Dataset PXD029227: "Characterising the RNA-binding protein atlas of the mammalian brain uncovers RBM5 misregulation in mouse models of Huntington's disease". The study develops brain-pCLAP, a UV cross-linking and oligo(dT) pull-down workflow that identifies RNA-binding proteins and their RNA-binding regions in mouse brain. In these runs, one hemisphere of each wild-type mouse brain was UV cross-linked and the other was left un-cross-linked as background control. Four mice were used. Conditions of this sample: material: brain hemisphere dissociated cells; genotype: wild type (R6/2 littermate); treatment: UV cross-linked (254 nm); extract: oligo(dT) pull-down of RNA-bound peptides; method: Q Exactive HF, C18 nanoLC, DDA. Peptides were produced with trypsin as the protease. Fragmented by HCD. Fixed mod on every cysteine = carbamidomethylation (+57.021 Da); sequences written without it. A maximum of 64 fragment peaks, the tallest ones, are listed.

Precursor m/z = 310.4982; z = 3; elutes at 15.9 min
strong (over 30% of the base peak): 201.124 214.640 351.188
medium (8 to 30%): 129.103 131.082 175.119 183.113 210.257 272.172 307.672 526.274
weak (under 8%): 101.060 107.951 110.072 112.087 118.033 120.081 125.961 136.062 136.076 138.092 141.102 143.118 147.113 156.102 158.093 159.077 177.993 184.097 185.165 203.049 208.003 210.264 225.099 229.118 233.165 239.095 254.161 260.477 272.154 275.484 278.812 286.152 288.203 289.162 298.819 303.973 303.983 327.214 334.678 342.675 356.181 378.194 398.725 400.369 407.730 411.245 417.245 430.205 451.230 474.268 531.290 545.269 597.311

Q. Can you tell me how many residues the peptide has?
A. A total of 8 residues.

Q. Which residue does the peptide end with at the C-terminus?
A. It is arginine (R).

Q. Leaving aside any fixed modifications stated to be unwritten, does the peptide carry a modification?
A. Negative.

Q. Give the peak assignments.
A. 175.119 y1, 272.172 y2, 214.640 y3^2+, 272.154 y4^2+, 307.672 y5^2+, 351.188 y6^2+, 407.730 y7^2+, 229.118 b2, 158.093 y1-NH3, 254.161 y2-H2O, 411.245 y3-NH3, 526.274 y4-NH3, 597.311 y5-NH3, 342.675 y6-NH3^2+, 398.725 y7-H2O^2+, 201.124 a2, 131.082 internal SA-CO, 159.077 internal SA, 430.205 internal SADR, 112.087 immonium R-NH3

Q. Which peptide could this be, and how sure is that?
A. {"DLSADRPR": "secure"}

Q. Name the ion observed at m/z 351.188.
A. m/z 351.188 = y6^2+; the last 6 residues (SADRPR), charge 2+.